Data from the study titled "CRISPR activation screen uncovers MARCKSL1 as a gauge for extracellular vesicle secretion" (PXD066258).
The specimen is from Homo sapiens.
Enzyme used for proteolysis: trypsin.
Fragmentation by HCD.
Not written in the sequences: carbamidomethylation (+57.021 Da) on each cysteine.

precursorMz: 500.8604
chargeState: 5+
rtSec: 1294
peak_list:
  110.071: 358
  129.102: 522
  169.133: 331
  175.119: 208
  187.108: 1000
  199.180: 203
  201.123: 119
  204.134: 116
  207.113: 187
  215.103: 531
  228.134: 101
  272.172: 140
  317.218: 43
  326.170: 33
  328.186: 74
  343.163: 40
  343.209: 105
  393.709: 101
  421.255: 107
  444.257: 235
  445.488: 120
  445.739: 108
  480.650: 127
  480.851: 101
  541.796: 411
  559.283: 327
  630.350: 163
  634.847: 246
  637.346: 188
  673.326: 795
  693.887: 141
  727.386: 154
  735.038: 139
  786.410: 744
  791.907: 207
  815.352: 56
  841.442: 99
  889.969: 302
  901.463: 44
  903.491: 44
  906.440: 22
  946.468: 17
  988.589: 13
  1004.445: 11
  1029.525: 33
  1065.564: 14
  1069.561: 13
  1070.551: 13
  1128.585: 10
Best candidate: TPVEASHPVENASVPRPSSHFVR
Confidence: fairly high
Theoretical neutral mass: 2499.2619 Da
Share of listed intensity explained: 28%
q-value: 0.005
From protein: Golgin subfamily A member 5 (GOLGA5, Q8TBA6)
Location: 90-112
Precursor neutral mass: 2499.266 Da
Stretches of unproven order: P2-V3, E4-H7, N11-A12, S13-V14, P15-H20, F21-V22
Fragment annotation:
mz,ion
175.119,y1
421.255,y3
541.796,y9²⁺
634.847,y11²⁺
727.386,y13²⁺
791.907,y14²⁺
841.442,y15²⁺
889.969,y16²⁺
735.038,y20³⁺
480.650,y22⁵⁺
1065.564,y9-NH3
326.170,internal-PVE
343.163,internal-VEN
110.071,immonium H
480.851,y22⁵⁺ iso1